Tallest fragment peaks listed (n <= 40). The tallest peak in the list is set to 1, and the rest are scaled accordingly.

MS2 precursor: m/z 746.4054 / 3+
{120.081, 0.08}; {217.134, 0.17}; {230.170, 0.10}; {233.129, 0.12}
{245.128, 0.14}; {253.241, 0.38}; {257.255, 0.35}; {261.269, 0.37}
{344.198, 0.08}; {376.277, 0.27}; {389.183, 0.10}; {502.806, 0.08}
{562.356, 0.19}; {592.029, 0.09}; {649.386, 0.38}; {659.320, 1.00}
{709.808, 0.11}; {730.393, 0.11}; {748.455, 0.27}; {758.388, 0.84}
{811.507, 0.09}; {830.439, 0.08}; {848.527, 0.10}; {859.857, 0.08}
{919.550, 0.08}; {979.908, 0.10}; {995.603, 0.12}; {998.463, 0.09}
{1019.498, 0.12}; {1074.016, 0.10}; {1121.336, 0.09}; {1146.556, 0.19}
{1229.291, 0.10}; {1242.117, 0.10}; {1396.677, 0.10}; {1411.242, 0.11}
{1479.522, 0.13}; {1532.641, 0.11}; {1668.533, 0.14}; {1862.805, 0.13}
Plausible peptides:
* (+229.16)-GQEDVPYQPFVVSWK(+229.16), 0.99
Intensity explained: 53%
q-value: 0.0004
From protein: Secreted protein (MGAL_10B009658, A0A8B6EPU2)
Location: 94-108
Observed mass: 2236.194 Da
Residues whose order the peaks leave open: G1-D4, P6-Q8, P9-V11
Ion assignments: y1 (376.277); y2 (562.356); y3 (649.386); y4 (748.455); b4 (659.320); b5 (758.388); b8 (1146.556); a5 (730.393); int. PF-CO (217.134); int. PF (245.128); int. PFV (344.198); int. PYQ (389.183); immonium F (120.081); cleaved tag (230.170)

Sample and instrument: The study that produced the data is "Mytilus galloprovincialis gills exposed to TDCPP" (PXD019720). Sample: Mytilus galloprovincialis. Sample details: run type: fraction series; material: gills; mixed conditions: control, solvent control (acetone) and TDCPP 10 µg/L at 7 and 28 days; extract: high pH reversed-phase peptide fraction; fraction: fraction 6. Digestion: trypsin. Measured on LTQ Orbitrap Elite.